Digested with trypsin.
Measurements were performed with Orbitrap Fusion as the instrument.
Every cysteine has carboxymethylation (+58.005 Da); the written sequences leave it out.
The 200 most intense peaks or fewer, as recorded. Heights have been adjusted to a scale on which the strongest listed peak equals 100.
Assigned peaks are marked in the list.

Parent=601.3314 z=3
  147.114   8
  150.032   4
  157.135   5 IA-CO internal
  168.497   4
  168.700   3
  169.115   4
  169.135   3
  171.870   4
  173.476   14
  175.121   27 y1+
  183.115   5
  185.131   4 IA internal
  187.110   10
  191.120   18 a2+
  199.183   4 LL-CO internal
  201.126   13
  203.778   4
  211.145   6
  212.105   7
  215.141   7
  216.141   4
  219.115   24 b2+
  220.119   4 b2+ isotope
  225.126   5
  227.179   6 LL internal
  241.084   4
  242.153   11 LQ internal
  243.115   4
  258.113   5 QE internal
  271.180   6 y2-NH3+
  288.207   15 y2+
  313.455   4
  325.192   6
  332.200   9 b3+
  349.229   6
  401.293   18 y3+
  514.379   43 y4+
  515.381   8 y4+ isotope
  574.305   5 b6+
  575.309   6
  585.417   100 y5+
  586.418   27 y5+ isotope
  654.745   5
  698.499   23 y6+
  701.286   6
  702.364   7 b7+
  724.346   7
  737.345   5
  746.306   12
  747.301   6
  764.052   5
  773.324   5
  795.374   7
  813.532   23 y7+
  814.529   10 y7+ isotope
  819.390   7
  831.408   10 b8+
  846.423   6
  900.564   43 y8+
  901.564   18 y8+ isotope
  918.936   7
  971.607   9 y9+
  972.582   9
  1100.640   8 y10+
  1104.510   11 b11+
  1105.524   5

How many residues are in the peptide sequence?
17 residues.

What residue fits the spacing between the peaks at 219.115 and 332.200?
Difference 113.085, in line with leucine or isoleucine (L/I) (residue mass 113.084).

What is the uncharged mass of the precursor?
Multiplying (m/z − 1.00728) by 3 gives a neutral mass of 1800.972 Da.

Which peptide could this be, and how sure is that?
1. AFLQGGQEASDIALLLR: 99%

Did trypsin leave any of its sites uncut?
Zero.

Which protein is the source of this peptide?
Dynactin subunit 1 (DCTN1, A0A287B8J2), residues 769 to 785 (shared; other genes: 3).

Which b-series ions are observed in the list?
b2, b3, b6, b7, b8 and b11.